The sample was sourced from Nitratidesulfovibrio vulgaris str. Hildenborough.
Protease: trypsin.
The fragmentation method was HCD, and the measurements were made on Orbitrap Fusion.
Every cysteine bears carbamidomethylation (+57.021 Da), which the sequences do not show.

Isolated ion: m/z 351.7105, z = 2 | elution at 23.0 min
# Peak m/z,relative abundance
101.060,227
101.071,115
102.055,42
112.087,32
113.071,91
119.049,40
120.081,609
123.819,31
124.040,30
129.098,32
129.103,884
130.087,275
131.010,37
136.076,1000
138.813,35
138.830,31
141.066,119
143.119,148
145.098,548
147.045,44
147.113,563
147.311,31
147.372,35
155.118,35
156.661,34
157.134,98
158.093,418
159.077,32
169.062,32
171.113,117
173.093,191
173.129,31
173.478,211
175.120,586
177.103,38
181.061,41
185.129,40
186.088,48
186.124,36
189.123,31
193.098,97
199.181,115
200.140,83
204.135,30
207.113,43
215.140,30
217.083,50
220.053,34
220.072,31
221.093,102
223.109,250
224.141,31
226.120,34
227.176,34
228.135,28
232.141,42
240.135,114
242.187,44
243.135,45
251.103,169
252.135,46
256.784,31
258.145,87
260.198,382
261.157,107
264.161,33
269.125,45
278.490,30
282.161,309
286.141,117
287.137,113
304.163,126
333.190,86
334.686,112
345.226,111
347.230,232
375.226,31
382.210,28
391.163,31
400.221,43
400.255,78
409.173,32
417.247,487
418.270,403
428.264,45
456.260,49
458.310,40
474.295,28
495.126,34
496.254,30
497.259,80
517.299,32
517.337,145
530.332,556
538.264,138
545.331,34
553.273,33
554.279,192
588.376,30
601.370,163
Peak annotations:
y(1)-H2O	129.103
y(1)-NH3	130.087
y(1)	147.113
a(2)	158.093
b(2)-NH3	169.062
b(2)	186.088
y(2)-H2O	242.187
y(2)	260.198
y(3)	347.230
y(4)-H2O	400.255
y(4)	418.270
y(5)	517.337
y(6)	588.376
Proposed sequence: NAVASLK
Match confidence: 99%
Not ruled out: none
Modified residues: none
Molecular formula: C30H55N9O10
Share of listed intensity explained: 27%
Bond coverage: 6 of 6
Source protein: DNA-binding response regulator (DVU_0259, Q72FF5)
Measured neutral mass: 701.406 Da
Residues whose order the peaks leave open: none